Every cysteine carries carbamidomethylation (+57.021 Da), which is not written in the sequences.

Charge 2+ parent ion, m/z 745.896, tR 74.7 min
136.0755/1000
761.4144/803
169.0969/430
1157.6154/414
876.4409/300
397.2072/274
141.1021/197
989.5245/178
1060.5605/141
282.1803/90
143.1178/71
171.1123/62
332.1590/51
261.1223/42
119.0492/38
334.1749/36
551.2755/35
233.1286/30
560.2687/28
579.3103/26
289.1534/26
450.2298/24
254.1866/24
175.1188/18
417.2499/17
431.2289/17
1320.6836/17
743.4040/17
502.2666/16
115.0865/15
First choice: GLYPAIDPLTSTSR (secure)
Modified residues: none; Molecular formula: C66H107N17O22; Theoretical neutral mass: 1489.7777 Da; Precursor neutral mass: 1489.777 Da
Peak labels: y1+ at 175.1188, y4+ at 450.2298, y5+ at 551.2755, y7+ at 761.4144, y8+ at 876.4409, y9+ at 989.5245, y10+ at 1060.5605, y11+ at 1157.6154, y11++ at 579.3103, y12+ at 1320.6836, b2+ at 171.1123, b3+ at 334.1749, b4+ at 431.2289, b5+ at 502.2666, y7-H2O+ at 743.4040, a2+ at 143.1178, PA-CO internal at 141.1021, PA internal at 169.0969, YP-CO internal at 233.1286, YP internal at 261.1223, PAI internal at 282.1803, YPA internal at 332.1590, PAID internal at 397.2072, imm. Y at 136.0755

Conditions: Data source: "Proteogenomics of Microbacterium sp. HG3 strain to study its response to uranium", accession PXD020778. The sample material stems from Microbacterium sp. The sample: strain: HG3. Enzymatic digestion was performed using trypsin. The mass spectrometer was Q Exactive HF.